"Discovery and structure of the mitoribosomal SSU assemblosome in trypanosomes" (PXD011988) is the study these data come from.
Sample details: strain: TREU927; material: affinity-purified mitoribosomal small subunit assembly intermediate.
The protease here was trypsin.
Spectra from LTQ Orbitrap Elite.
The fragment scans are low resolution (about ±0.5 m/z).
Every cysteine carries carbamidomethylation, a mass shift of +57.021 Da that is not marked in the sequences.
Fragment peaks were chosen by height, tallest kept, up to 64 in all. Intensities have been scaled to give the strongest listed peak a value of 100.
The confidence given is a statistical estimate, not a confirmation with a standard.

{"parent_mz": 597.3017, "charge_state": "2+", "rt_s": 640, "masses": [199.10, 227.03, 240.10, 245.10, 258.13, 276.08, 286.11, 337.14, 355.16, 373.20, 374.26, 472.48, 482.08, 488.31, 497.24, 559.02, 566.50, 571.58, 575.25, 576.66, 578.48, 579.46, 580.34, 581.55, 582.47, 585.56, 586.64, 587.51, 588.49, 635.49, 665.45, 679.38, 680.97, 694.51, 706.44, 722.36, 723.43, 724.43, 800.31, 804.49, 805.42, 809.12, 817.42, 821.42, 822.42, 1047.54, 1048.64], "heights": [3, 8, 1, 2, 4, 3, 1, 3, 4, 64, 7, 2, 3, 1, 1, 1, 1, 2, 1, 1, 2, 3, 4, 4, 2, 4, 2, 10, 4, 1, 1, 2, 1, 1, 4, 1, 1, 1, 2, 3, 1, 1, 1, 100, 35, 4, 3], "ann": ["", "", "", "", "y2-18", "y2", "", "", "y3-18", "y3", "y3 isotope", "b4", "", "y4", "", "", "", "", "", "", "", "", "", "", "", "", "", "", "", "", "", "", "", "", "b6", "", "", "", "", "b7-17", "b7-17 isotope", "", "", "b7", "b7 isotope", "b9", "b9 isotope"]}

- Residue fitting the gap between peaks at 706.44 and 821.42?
  Subtraction gives 114.98, which matches the residue mass of aspartate (D) (115.03).

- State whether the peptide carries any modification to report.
  No modification to report.

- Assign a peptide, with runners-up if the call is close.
  * RAMLYADPEK (almost certain)